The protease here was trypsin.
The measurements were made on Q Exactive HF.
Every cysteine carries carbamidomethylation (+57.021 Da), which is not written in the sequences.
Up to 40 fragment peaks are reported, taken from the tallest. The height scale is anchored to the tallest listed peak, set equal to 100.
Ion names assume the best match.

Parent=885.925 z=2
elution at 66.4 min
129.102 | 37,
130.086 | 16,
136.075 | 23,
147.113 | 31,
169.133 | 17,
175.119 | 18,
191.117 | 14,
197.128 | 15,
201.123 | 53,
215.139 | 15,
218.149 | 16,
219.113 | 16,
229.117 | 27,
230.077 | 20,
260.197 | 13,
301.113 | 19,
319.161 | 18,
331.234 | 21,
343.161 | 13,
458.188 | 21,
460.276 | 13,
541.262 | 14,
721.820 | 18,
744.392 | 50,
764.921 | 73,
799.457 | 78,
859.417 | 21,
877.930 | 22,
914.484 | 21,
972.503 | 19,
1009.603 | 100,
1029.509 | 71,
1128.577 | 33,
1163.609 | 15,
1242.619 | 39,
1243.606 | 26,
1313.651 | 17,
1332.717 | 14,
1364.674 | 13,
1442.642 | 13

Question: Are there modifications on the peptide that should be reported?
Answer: Negative.

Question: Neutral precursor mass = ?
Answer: Taking the proton mass 1.00728 off the m/z and then multiplying by 2 gives 1769.835 Da.

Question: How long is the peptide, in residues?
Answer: It contains 16 residues.

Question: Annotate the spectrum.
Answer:
147.113,y1 +K
260.197,y2 +I
331.234,y3 +A
460.276,y4 +E
799.457,y7 +PEL
914.484,y8 +D
1029.509,y9 +D
1128.577,y10 +V
1242.619,y11 +N
1313.651,y12 +A
229.117,b2 +DL
343.161,b3 +N
458.188,b4 +D
129.102,y1-H2O
130.086,y1-NH3
201.123,a2
230.077,internal-ND
301.113,internal-NDA

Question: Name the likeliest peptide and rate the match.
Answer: DLNDANVDDPELEAIK, 0.99

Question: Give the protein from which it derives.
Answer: RRM domain-containing protein (A0A7M7QKT0), residues 36 to 51; it is shared, with other genes numbering 3.